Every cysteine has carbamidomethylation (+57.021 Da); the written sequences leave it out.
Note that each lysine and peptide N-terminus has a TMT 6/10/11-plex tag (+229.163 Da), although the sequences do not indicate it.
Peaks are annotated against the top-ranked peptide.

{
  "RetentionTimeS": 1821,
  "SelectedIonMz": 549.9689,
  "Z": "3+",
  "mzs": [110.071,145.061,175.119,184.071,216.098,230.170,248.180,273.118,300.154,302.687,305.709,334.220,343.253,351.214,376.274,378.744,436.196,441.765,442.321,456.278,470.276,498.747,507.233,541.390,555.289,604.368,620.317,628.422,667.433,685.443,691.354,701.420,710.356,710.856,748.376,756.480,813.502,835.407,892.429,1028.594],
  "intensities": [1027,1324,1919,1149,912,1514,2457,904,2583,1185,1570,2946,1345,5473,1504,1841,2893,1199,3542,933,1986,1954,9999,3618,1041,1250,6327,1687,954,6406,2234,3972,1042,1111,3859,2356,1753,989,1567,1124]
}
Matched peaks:
- 507.233: y4
- 685.443: b5
- 620.317: y5
- 748.376: y7
- 541.390: b3
- 442.321: b2
- 436.196: y3
- 756.480: b6
- 691.354: y6
- 175.119: y1
- 813.502: b7
- 628.422: b4
- 892.429: y9
- 230.170: whole tag
- 343.253: b1
- 145.061: int SG
- 1028.594: b10
- 835.407: y8
- 667.433: b5-H2O
- 216.098: int SGA
- 273.118: int SGAG
Peptide matches:
1) LVVSGAGSGAIACTR (highly likely, 90%)
Modified residues: only the fixed ones
Calculated monoisotopic mass: 1646.8977 Da
Precursor mass error: -7.8 ppm
Bonds covered: 13 of 14
Order not fixed by the main ion series: C13-T14

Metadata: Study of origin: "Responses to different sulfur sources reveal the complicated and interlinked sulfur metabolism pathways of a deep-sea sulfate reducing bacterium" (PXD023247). Sample from Oceanidesulfovibrio marinus. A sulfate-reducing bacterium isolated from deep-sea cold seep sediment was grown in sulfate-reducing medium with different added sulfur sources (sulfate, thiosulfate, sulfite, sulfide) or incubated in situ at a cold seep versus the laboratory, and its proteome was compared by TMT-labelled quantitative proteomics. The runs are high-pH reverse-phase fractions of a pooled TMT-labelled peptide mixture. Recorded for this sample: run type: fraction series; strain: CS1; material: cells. Enzyme used for proteolysis: trypsin. Note that the data were acquired on Q Exactive Plus with HCD fragmentation.